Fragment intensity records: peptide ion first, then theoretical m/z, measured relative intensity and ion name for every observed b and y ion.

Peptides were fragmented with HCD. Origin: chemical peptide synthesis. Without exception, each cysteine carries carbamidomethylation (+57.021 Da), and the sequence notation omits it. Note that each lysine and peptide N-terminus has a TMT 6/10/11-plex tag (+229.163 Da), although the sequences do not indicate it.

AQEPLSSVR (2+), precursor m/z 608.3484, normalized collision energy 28
175.119 66 y1
274.187 5 y2
301.207 35 b1
361.219 6 y3
429.266 17 b2
448.251 4 y4
558.308 100 b3
658.388 87 y6
768.445 24 b5
787.431 11 y7
855.477 11 b6
915.489 23 y8
942.509 16 b7
1041.578 19 b8

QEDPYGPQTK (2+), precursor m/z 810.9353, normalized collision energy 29
358.229 7 b1
376.276 7 y1
477.323 4 y2
487.271 10 b2
602.298 100 b3
699.351 2 b4
702.435 8 y4
759.456 12 y5
862.414 9 b5
919.436 5 b6
1019.572 89 y7
1134.599 7 y8
1245.595 2 b9
1263.642 6 y9

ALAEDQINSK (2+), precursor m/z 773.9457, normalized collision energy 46
301.207 100 b1
376.276 19 y1
414.291 54 b2
463.308 19 y2
485.328 27 b3
577.351 15 y3
614.371 17 b4
690.435 5 y4
729.398 50 b5
818.493 3 y5
857.457 13 b6
933.520 2 y6